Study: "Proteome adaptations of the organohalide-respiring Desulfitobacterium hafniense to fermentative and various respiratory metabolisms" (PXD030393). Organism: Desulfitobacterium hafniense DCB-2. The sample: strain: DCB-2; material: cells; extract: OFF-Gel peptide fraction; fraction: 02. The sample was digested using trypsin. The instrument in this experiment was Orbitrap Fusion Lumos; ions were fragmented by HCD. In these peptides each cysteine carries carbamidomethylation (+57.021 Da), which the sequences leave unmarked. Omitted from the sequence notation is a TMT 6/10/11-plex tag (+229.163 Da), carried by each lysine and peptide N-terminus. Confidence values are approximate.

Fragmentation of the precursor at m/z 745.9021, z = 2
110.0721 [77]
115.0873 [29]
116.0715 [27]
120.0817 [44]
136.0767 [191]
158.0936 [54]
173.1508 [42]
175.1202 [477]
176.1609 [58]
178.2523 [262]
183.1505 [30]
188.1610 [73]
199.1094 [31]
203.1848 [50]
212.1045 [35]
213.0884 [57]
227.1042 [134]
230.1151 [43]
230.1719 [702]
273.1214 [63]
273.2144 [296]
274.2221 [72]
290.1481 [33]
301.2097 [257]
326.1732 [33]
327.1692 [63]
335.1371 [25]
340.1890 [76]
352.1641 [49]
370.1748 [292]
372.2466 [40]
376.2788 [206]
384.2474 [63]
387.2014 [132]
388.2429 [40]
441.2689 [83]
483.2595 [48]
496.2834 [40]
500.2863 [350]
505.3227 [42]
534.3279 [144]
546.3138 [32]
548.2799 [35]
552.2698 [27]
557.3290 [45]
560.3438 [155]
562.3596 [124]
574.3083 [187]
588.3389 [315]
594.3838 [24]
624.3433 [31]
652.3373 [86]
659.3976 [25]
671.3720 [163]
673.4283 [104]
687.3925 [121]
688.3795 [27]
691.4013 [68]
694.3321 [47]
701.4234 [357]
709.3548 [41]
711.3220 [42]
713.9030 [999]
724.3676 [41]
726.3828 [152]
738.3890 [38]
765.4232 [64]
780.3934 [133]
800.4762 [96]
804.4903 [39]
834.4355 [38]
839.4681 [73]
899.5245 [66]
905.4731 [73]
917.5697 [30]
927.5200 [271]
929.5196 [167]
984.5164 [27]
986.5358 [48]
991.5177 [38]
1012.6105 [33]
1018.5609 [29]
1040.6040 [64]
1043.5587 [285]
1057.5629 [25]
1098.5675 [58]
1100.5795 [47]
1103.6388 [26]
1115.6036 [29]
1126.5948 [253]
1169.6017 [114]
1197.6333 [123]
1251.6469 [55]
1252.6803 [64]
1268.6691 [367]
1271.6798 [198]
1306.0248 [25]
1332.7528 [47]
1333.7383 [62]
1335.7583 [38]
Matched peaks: 175.12 -> y(1) +R; 290.15 -> y(2) +D; 387.20 -> y(3) +P; 500.29 -> y(4) +L; 726.38 -> y(6) +PE; 839.47 -> y(7) +L; 986.54 -> y(8) +F; 1043.56 -> y(9) +G; 301.21 -> b(1) +A; 652.34 -> b(4) +M[+15.9949]GF; 765.42 -> b(5) +L; 991.52 -> b(7) +PE; 158.09 -> y(1)-NH3; 273.12 -> y(2)-NH3; 370.17 -> y(3)-NH3; 483.26 -> y(4)-NH3; 709.35 -> y(6)-NH3; 1126.59 -> y(10)-CH4SO; 384.25 -> b(2)-CH4SO; 441.27 -> b(3)-CH4SO; 588.34 -> b(4)-CH4SO; 701.42 -> b(5)-CH4SO; 927.52 -> b(7)-CH4SO; 1040.60 -> b(8)-CH4SO; 1252.68 -> b(10)-CH4SO; 273.21 -> a(1); 624.34 -> a(4); 713.90 -> precursor-CH4SO²⁺; 326.17 -> LPD internal; 340.19 -> LPE internal; 552.27 -> PELPD internal; 120.08 -> immonium F; 230.17 -> cleaved tag
Hits:
1. AM[+15.9949]GFLPELPDR [near certain, 99%]
Chemical formula: C64[13C]4H108N15[15N]O19S | Theoretical neutral mass: 1489.7802 Da | Error: +6.3 ppm | Explained intensity: 55% | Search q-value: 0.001 | Protein: Molybdopterin oxidoreductase (Dhaf_2648, B8FW62) | Residues: 475-485 | Neutral mass: 1489.790 Da